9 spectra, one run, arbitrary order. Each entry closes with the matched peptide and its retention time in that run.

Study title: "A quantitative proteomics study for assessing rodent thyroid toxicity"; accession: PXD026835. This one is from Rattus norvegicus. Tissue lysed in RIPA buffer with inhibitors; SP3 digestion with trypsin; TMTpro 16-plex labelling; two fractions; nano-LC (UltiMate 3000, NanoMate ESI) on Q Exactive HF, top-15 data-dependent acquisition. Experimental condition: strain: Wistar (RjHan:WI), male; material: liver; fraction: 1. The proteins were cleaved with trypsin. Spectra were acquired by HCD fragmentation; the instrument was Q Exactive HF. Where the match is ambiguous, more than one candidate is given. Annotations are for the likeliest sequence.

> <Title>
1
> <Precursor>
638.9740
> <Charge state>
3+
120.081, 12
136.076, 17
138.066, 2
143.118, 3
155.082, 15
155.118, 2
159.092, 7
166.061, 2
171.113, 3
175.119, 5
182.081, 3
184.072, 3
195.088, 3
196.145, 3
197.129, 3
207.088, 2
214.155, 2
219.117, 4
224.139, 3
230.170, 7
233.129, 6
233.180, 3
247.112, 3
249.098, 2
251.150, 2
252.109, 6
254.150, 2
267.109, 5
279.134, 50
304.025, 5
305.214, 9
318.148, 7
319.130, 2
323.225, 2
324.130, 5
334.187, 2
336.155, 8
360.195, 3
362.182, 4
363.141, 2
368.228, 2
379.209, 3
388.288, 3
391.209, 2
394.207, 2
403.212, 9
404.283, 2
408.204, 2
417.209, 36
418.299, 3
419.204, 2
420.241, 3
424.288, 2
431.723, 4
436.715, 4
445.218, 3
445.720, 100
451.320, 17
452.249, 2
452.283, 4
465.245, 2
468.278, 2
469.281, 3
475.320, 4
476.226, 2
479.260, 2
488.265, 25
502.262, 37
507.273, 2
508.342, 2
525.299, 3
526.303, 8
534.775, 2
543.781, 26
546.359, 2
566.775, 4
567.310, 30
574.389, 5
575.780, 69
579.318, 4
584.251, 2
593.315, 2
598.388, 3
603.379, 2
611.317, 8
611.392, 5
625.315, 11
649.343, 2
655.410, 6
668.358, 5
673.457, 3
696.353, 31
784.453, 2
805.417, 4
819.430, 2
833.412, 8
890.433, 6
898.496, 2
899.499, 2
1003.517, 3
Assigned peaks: 182.08 is y1, 279.13 is y2, 336.16 is y3, 452.28 is b1, 567.31 is b2, 696.35 is b3, 833.41 is b4, 417.21 is b4 2+, 890.43 is b5, 445.72 is b5 2+, 1003.52 is b6, 502.26 is b6 2+, 575.78 is b7 2+, 625.32 is b8 2+, 408.20 is b4-H2O 2+, 436.72 is b5-H2O 2+, 566.78 is b7-H2O 2+, 424.29 is a1, 668.36 is a3, 805.42 is a4, 143.12 is int. GI-CO, 155.08 is int. GP, 171.11 is int. GI, 195.09 is int. HG, 219.12 is int. M(+15.99)V-CO, 247.11 is int. M(+15.99)V, 249.10 is int. EH-H2O, 267.11 is int. EH, 318.15 is int. GIM(+15.99), 324.13 is int. EHG, 360.20 is int. IM(+15.99)V, 120.08 is F immonium, 136.08 is Y immonium, 305.21 is tag ion
Best hit: (+304.21)-FDEHGIM(+15.99)VLGC(+57.02)GPY
Estimated probability: 0.99
Could also be: n/a
RT (min): 89.7

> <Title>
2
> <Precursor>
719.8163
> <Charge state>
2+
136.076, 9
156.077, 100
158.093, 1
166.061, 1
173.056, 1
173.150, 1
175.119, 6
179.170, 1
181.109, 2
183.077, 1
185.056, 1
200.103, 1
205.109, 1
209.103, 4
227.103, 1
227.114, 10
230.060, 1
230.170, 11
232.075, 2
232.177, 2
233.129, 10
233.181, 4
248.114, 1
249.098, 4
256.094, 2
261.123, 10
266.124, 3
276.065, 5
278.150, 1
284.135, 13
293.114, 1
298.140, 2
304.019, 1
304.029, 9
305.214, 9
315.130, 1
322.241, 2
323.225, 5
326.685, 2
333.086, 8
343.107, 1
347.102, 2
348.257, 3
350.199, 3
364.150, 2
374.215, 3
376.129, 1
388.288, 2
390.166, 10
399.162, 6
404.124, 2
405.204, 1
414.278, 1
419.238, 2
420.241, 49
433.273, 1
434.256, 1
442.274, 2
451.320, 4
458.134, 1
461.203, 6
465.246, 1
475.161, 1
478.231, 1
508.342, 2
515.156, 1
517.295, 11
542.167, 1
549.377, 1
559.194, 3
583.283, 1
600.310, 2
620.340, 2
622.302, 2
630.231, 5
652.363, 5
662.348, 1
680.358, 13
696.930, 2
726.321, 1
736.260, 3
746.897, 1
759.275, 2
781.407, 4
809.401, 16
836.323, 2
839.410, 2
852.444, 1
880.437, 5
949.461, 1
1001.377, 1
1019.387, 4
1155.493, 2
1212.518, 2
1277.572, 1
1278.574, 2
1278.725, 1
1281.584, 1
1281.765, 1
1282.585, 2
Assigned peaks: 156.08 is y1, 227.11 is y2, 284.14 is y3, 399.16 is y4, 559.19 is y5, 630.23 is y6, 759.28 is y7, 1019.39 is y9, 420.24 is b1, 517.30 is b2, 680.36 is b3, 809.40 is b4, 880.44 is b5, 1155.49 is b7, 1212.52 is b8, 209.10 is y2-H2O, 266.12 is y3-H2O, 1001.38 is y9-H2O, 662.35 is b3-H2O, 652.36 is a3, 781.41 is a4, 852.44 is a5, 173.06 is int. DG, 232.08 is int. AC(+57.02), 233.13 is int. PY-CO, 261.12 is int. PY, 276.07 is int. C(+57.02)D, 293.11 is int. YE, 333.09 is int. C(+57.02)DG, 347.10 is int. AC(+57.02)D, 364.15 is int. YEA, 390.17 is int. PYE, 404.12 is int. AC(+57.02)DG, 461.20 is int. PYEA, 736.26 is int. PYEAC(+57.02)D, 136.08 is Y immonium, 305.21 is tag ion
Best hit: (+304.21)-DPYEAC(+57.02)DGAH
Estimated probability: 0.99
Could also be: n/a
RT (min): 40.0

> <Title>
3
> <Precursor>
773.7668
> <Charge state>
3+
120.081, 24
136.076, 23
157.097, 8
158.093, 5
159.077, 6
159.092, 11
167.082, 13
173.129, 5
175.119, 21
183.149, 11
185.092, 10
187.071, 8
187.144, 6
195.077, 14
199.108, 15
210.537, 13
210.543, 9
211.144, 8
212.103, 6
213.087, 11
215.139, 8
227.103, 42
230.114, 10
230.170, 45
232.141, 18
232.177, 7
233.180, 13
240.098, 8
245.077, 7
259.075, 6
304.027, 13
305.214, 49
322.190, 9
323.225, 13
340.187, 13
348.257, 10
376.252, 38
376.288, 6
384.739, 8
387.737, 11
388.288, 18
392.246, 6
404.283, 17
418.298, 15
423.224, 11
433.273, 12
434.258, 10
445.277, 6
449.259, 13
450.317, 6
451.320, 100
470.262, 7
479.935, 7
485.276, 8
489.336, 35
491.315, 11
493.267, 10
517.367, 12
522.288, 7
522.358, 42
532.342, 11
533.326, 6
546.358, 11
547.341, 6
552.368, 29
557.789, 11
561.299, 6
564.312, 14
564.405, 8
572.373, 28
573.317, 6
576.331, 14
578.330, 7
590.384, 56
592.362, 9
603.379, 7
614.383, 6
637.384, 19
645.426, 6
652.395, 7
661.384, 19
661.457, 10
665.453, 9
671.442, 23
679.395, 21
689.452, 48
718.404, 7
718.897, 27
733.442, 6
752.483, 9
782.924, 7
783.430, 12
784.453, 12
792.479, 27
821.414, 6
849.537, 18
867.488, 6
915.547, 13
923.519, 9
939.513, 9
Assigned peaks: 451.32 is y1, 552.37 is y2, 665.45 is y3, 752.48 is y4, 849.54 is y5, 392.25 is b1, 491.32 is b2, 592.36 is b3, 679.40 is b4, 792.48 is b5, 939.51 is b6, 661.38 is b4-H2O, 305.21 is tag ion
Best hit: (+304.21)-SVTSLM(+15.99)LGETMPSITK(+304.21)
Estimated probability: 0.95
Could also be: (+304.21)-SVTSLMLGETM(+15.99)PSITK(+304.21) 0.05
The fragments leave the site open.
RT (min): 90.2

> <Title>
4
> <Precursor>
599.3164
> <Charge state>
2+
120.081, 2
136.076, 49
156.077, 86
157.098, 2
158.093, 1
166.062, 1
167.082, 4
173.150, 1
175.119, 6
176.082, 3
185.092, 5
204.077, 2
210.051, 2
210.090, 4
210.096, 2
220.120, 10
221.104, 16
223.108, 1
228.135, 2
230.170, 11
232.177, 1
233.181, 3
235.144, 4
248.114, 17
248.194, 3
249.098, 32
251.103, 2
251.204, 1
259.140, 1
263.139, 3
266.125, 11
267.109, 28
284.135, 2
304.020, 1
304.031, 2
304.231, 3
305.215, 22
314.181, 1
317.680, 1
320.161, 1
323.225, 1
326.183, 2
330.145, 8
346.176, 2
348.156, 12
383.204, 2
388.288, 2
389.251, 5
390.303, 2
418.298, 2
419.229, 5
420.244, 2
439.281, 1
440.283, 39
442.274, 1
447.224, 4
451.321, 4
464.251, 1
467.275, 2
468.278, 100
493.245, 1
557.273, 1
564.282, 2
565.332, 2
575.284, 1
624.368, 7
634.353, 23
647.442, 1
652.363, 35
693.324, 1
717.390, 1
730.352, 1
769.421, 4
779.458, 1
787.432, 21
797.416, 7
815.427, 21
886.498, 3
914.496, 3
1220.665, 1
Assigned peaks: 156.08 is y1, 284.14 is y2, 383.20 is y3, 730.35 is y6, 468.28 is b1, 565.33 is b2, 652.36 is b3, 815.43 is b4, 914.50 is b5, 266.13 is y2-H2O, 267.11 is y2-NH3, 634.35 is b3-H2O, 797.42 is b4-H2O, 440.28 is a1, 624.37 is a3, 787.43 is a4, 886.50 is a5, 157.10 is int. PS-CO, 167.08 is int. PS-H2O, 185.09 is int. PS, 223.11 is int. SY-CO, 228.14 is int. VQ, 235.14 is int. YV-CO, 251.10 is int. SY, 263.14 is int. YV, 330.15 is int. PSY-H2O, 348.16 is int. PSY, 447.22 is int. PSYV, 575.28 is int. PSYVQ, 136.08 is Y immonium, 305.22 is tag ion
Best hit: (+304.21)-YPSYVQH
Estimated probability: 0.98
Could also be: n/a
RT (min): 46.0

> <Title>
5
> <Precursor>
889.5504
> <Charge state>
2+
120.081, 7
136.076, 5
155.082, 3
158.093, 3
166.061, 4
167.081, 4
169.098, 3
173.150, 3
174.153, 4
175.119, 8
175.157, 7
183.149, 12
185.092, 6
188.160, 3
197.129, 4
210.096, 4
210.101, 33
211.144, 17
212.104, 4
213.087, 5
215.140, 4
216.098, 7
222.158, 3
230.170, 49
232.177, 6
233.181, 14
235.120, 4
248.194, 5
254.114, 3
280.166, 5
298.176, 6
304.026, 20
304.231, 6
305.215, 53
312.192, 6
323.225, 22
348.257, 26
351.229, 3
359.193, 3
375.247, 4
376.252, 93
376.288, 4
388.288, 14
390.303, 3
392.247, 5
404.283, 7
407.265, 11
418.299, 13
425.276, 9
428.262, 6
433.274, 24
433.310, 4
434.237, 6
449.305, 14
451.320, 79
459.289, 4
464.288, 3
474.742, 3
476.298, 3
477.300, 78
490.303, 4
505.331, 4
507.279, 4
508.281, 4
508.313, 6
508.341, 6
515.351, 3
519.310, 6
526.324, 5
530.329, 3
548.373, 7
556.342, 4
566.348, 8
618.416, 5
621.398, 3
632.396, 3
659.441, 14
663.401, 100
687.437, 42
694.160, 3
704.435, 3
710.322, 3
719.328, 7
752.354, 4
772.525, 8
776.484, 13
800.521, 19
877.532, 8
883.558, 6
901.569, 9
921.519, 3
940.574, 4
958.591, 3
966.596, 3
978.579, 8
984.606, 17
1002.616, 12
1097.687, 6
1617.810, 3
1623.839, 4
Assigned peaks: 451.32 is y1, 566.35 is y2, 663.40 is y3, 776.48 is y4, 877.53 is y5, 978.58 is y6, 376.25 is b1, 477.30 is b2, 687.44 is b4, 800.52 is b5, 901.57 is b6, 1002.62 is b7, 433.31 is y1-H2O, 459.29 is b2-H2O, 556.34 is b3-H2O, 883.56 is b6-H2O, 984.61 is b7-H2O, 1097.69 is b8-H2O, 348.26 is a1, 449.31 is a2, 659.44 is a4, 772.53 is a5, 183.15 is int. PL-CO, 185.09 is int. PD-CO, 197.13 is int. LT-H2O, 211.14 is int. PL, 213.09 is int. PD, 215.14 is int. LT, 312.19 is int. TPL, 425.28 is int. TPLL, 526.32 is int. PLLTT, 305.22 is tag ion
Best hit: (+304.21)-ATPLLTTLPDK(+304.21)
Estimated probability: 0.99
Could also be: n/a
RT (min): 82.4

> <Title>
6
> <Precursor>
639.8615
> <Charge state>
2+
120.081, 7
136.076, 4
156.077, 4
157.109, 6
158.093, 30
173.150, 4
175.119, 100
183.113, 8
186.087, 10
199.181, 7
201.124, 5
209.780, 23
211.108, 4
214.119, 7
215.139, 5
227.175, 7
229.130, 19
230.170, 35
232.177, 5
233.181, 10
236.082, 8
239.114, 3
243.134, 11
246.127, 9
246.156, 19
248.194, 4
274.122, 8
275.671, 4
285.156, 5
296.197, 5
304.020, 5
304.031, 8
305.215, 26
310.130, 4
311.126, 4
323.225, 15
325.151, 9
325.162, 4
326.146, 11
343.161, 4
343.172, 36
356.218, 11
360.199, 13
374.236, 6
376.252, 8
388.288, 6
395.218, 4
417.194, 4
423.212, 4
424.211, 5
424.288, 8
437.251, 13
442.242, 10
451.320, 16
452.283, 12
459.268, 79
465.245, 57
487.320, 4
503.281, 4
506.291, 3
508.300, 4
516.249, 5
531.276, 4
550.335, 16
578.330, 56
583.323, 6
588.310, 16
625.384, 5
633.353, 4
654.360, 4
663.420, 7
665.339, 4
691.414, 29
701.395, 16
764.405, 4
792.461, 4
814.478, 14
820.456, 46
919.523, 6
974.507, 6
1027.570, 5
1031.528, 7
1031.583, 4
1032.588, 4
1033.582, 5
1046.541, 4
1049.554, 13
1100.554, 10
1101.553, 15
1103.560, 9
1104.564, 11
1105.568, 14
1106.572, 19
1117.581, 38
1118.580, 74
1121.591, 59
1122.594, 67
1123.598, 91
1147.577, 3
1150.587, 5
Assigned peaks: 175.12 is y1, 246.16 is y2, 360.20 is y3, 459.27 is y4, 588.31 is y5, 701.40 is y6, 814.48 is y7, 465.25 is b1, 578.33 is b2, 691.41 is b3, 820.46 is b4, 919.52 is b5, 157.11 is y1-H2O, 158.09 is y1-NH3, 229.13 is y2-NH3, 343.17 is y3-NH3, 442.24 is y4-NH3, 437.25 is a1, 550.34 is a2, 663.42 is a3, 792.46 is a4, 285.16 is int. VNA, 325.15 is int. EVN-H2O, 343.16 is int. EVN, 356.22 is int. IIE, 305.22 is tag ion
Best hit: (+304.21)-C(+57.02)IIEVNAR
Estimated probability: 0.99
Could also be: n/a
RT (min): 54.5

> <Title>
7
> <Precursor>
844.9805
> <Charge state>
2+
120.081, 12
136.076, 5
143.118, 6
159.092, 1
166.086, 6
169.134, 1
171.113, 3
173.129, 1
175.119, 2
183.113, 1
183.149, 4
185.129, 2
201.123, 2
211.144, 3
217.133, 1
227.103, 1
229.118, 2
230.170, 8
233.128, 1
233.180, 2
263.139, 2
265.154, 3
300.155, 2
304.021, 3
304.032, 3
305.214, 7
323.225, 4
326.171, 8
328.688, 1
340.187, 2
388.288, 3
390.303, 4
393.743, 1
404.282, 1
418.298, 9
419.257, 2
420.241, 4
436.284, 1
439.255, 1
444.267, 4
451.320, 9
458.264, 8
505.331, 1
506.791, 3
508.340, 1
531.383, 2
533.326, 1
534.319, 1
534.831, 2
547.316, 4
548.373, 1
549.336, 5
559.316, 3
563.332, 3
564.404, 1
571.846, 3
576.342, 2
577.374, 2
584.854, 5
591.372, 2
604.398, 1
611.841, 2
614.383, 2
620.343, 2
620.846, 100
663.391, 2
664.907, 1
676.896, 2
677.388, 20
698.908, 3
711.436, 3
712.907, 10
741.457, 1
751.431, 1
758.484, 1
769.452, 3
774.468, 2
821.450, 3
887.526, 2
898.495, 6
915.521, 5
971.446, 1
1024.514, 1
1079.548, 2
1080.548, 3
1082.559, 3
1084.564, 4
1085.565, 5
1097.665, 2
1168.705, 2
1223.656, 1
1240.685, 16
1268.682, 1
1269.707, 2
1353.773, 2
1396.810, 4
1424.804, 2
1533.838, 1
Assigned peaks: 166.09 is y1, 265.15 is y2, 677.39 is y6, 420.24 is b1, 576.34 is b2, 915.52 is b5, 506.79 is b6 2+, 563.33 is b7 2+, 1240.69 is b8, 620.85 is b8 2+, 1353.77 is b9, 1424.80 is b10, 712.91 is b10 2+, 559.32 is b2-NH3, 769.45 is b4-NH3, 898.50 is b5-NH3, 1223.66 is b8-NH3, 611.84 is b8-H2O 2+, 887.53 is a5, 1396.81 is a10, 143.12 is int. AV-CO, 171.11 is int. AV, 183.15 is int. PI-CO, 185.13 is int. LA, 201.12 is int. LD-CO, 211.14 is int. PI, 227.10 is int. EP, 229.12 is int. LD, 300.16 is int. DLA, 326.17 is int. PLD, 340.19 is int. PIE, 439.26 is int. PLDL, 120.08 is F immonium, 305.21 is tag ion
Best hit: (+304.21)-DRPIEPLDLAVF
Estimated probability: 0.99
Could also be: n/a
RT (min): 105.7

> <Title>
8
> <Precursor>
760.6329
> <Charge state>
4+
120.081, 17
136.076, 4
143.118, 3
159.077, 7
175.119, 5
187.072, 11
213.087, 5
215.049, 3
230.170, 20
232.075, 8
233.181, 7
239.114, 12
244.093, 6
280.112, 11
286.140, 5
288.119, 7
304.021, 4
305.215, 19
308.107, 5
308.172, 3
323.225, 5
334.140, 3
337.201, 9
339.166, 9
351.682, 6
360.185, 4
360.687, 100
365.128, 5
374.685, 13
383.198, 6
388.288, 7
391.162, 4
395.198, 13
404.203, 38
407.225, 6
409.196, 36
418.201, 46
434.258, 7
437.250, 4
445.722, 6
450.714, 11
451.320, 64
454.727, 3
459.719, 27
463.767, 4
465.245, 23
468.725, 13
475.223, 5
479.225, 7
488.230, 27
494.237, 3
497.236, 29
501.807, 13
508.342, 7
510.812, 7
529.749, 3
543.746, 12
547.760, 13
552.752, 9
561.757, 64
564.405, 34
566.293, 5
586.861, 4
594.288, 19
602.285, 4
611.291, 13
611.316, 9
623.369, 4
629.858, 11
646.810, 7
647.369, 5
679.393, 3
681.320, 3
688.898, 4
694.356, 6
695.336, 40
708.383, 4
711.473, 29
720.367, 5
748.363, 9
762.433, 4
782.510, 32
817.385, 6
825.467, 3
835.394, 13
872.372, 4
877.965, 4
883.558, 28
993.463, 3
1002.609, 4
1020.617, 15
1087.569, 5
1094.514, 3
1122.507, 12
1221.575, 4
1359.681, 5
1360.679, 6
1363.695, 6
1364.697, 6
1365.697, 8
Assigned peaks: 451.32 is y1, 564.41 is y2, 711.47 is y3, 782.51 is y4, 883.56 is y5, 1020.62 is y6, 510.81 is y6 2+, 688.90 is y10 2+, 762.43 is y11 2+, 877.97 is y13 2+, 465.25 is b1, 594.29 is b2, 1002.61 is y6-H2O, 501.81 is y6-H2O 2+, 586.86 is y8-H2O 2+, 748.36 is b4-CH4SO, 835.39 is b5-CH4SO, 993.46 is b7-CH4SO, 1122.51 is b8-CH4SO, 1221.58 is b9-CH4SO, 437.25 is a1, 566.29 is a2, 244.09 is int. GEG, 286.14 is int. GEV, 288.12 is int. TGE, 308.17 is int. GIH, 334.14 is int. FGE, 365.13 is int. C(+57.02)FG, 391.16 is int. FGEG, 120.08 is F immonium, 305.22 is tag ion
Best hit: (+304.21)-C(+57.02)EM(+15.99)ASTGEVAC(+57.02)FGEGIHTAFLK(+304.21)
Estimated probability: 0.90
Could also be: n/a
RT (min): 74.4

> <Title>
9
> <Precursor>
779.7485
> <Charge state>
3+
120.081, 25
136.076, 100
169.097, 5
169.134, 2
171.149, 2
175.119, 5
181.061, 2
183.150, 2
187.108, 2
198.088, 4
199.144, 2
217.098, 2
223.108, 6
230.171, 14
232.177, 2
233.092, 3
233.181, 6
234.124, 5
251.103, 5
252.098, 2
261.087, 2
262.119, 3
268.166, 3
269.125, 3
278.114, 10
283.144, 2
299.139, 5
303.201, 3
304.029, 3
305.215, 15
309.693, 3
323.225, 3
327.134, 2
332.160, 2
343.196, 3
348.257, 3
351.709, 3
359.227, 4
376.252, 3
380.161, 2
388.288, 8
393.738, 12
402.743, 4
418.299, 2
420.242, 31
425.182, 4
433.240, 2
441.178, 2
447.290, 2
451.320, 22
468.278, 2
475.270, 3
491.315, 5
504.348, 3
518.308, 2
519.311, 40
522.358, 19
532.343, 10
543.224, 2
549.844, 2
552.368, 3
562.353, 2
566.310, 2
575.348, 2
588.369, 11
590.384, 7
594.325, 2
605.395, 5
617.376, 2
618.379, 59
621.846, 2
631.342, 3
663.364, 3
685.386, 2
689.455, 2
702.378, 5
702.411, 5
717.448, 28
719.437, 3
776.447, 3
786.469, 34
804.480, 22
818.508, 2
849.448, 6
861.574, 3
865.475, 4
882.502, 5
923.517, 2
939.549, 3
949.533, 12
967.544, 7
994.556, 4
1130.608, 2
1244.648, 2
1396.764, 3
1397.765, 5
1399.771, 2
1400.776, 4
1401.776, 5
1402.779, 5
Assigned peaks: 451.32 is y1, 522.36 is y2, 420.24 is b1, 519.31 is b2, 618.38 is b3, 717.45 is b4, 804.48 is b5, 967.54 is b6, 1130.61 is b7, 1244.65 is b8, 504.35 is y2-H2O, 605.40 is y3-CH4SO, 719.44 is y4-CH4SO, 882.50 is y5-CH4SO, 786.47 is b5-H2O, 949.53 is b6-H2O, 491.32 is a2, 590.38 is a3, 689.46 is a4, 939.55 is a6, 169.10 is int. VS-H2O, 171.15 is int. VV-CO, 187.11 is int. VS, 199.14 is int. VV, 223.11 is int. SY-CO, 233.09 is int. SY-H2O, 234.12 is int. NF-CO, 251.10 is int. SY, 262.12 is int. NF, 278.11 is int. YN, 299.14 is int. YY-CO, 327.13 is int. YY, 425.18 is int. YNF, 441.18 is int. YYN, 120.08 is F immonium, 136.08 is Y immonium, 305.22 is tag ion
Best hit: (+304.21)-DVVVSYYNFYNM(+15.99)AK(+304.21)
Estimated probability: 0.90
Could also be: n/a
RT (min): 82.3